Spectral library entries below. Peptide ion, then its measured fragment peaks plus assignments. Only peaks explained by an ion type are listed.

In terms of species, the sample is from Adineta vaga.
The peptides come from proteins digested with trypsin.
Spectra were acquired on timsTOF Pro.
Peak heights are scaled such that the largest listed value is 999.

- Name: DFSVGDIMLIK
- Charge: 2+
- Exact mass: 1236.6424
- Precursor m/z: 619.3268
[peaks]
975.5580:534 y9+
888.5234:421 y8+
847.3638:24 b8-H2O+
789.4534:999 y7+
732.4324:76 y6+
617.4062:169 y5+
603.2379:24 b6-H2O+
504.3212:204 y4+
488.2123:25 b5-H2O+
431.1921:35 b4-H2O+
417.1832:163 internal-GDIM
373.2815:93 y3+
358.2164:56 internal-IML
350.1333:113 b3+
332.1235:317 b3-H2O+
286.1377:80 internal-GDI
263.1039:205 b2+
260.1963:34 y2+
235.1079:398 a2+
//
Confidence: 99%

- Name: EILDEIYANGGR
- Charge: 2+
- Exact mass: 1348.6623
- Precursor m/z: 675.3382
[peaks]
1107.5411:257 y10+
994.4614:505 y9+
879.4311:306 y8+
750.3906:426 y7+
637.3076:999 y6+
582.2838:135 b5-H2O+
474.2450:147 y5+
471.2449:69 b4+
453.2372:134 b4-H2O+
440.2186:224 y8++
243.1352:78 b2+
//
Confidence: 99%